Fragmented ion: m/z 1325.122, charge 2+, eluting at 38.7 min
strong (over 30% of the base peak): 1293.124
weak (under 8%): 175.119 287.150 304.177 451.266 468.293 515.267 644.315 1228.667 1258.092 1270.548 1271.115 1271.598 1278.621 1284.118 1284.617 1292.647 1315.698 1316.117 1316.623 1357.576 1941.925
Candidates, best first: {"FRPNEGNYYESPVATASAYPLM(+15.99)R": "90%"}
Chemical formula: C118H173N31O37S
Theoretical neutral mass: 2648.2329 Da
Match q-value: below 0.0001
Protein: RagB/SusD family nutrient uptake outer membrane protein (CUB97_06185, A0A2M8M9H4)
Residues: 389-411
Species: Prevotella intermedia
Observed mass: 2648.229 Da
Order not fixed by the main ion series: F1-R2, P3-N4, G6-E10, P12-M22
Explained peaks: y_1 = 175.119 | b_2-NH3 = 287.150 | b_2 = 304.177 | y_4-CH4SO = 468.293 | b_4 = 515.267 | b_5 = 644.315 | y_12-CH4SO = 1228.667 | b_10 = 1270.548 | parent-CH4SO^2 = 1293.124 | y_13-CH4SO = 1315.698 | parent-H2O^2 = 1316.117 | parent-NH3^2 = 1316.623 | b_11 = 1357.576 | y_18-CH4SO = 1941.925

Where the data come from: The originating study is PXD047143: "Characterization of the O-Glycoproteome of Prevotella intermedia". Taxon: Prevotella intermedia ATCC 25611 = DSM 20706. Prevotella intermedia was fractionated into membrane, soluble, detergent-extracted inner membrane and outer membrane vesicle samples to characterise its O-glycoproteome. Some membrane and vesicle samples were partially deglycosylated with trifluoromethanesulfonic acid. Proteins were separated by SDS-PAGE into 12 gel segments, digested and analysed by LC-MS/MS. Sample conditions: strain: ATCC 25611. Cleavage enzyme: trypsin. Mass spectrometer: Orbitrap Fusion Lumos.